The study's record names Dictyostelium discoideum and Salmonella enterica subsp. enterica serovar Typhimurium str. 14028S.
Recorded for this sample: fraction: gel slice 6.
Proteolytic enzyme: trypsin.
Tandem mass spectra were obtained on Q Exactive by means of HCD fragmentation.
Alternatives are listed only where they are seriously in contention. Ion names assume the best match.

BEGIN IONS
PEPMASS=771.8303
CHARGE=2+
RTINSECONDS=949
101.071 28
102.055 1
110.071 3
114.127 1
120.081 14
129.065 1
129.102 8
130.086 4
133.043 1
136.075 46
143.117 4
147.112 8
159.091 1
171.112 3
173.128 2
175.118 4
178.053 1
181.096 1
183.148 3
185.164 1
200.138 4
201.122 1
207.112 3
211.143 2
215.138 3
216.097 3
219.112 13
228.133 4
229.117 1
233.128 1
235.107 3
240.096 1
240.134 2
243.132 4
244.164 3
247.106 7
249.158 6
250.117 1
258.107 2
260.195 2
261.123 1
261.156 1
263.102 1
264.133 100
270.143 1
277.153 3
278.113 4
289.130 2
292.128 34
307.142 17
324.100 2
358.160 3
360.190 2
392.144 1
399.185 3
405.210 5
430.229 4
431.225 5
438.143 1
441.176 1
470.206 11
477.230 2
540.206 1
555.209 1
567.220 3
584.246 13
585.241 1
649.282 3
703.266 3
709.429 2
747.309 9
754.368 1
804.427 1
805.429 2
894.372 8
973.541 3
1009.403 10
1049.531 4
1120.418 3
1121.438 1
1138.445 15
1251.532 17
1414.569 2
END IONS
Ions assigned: {"y1 +K": 147.112, "y2 +C[Carbamidomethyl]": 307.142, "y3 +Y": 470.206, "y4 +N": 584.246, "y5 +Y": 747.309, "y6 +F": 894.372, "y7 +D": 1009.403, "y8 +E": 1138.445, "y9 +L": 1251.532, "b1 +[Carbamidomethyl]-A": 129.065, "b2 +Y": 292.128, "b3 +L": 405.210, "b5 +ED": 649.282, "y1-H2O": 129.102, "y1-NH3": 130.086, "y2-H2O": 289.130, "y4-NH3": 567.220, "a1": 101.071, "a2": 264.133, "internal LE-CO": 215.138, "internal DF-CO": 235.107, "internal LE": 243.132, "internal YL-CO": 249.158, "internal YN-CO": 250.117, "internal DF": 263.102, "internal YL": 277.153, "internal YN": 278.113, "internal YC[Carbamidomethyl]": 324.100, "internal LED": 358.160, "internal EDF": 392.144, "internal NYC[Carbamidomethyl]": 438.143, "internal YNY": 441.176, "internal DFYN": 540.206, "internal EDFY": 555.209, "imm E": 102.055, "imm F": 120.081, "imm C(cam)": 133.043, "imm Y": 136.075}
Leading candidate: [Carbamidomethyl]-AYLEDFYNYC[Carbamidomethyl]K
Estimated confidence: probable, 85%
Alternatives: other (outside chance, 15%)
Chemical formula: C71H95N15O22S | Calculated mass: 1541.6497 Da | Precursor error: -2.4 ppm | Intensity explained: 77% | Bond coverage: 10 of 10